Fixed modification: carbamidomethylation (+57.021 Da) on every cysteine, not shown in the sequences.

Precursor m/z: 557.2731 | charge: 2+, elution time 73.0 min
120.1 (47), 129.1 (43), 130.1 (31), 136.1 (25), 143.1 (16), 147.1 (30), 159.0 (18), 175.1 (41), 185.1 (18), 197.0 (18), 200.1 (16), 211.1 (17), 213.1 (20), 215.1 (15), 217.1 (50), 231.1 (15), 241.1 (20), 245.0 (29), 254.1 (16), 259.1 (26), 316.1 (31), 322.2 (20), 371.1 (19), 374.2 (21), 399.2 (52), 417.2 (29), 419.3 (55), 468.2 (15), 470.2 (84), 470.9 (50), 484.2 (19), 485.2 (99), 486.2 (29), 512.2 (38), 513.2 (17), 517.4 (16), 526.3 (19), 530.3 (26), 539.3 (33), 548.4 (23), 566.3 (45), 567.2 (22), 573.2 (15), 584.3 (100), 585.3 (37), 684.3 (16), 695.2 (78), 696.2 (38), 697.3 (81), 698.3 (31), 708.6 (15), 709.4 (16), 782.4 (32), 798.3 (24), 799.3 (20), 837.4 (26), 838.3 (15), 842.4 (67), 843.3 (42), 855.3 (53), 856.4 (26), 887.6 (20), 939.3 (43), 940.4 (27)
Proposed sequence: SSPFEFPFR
Estimated confidence: 99%
Runners-up: none
Chemical formula: C54H72N12O14
Precursor error: +2.3 ppm
Share of listed intensity explained: 29%
Interpreted peaks:
immonium F	120.1
a2	147.1
y1 or b2	175.1
b3-18	254.1
y2	322.2
y3	419.3
y7^2	470.2
b5-18	530.3
y4	566.3
y4 iso1	567.2
y5 or b6	695.2
y6	842.4
y6 iso1	843.3
y7 or b8	939.3

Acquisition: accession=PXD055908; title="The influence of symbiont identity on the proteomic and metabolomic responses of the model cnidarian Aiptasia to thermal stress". The specimen is from Exaiptasia diaphana. Experimental condition: material: host tissue fraction (symbionts removed). Digestion was done with trypsin. For these measurements the instrument was Orbitrap Fusion Lumos and fragmentation was done by HCD. Fragment masses are of low resolution, good to about 0.5 m/z.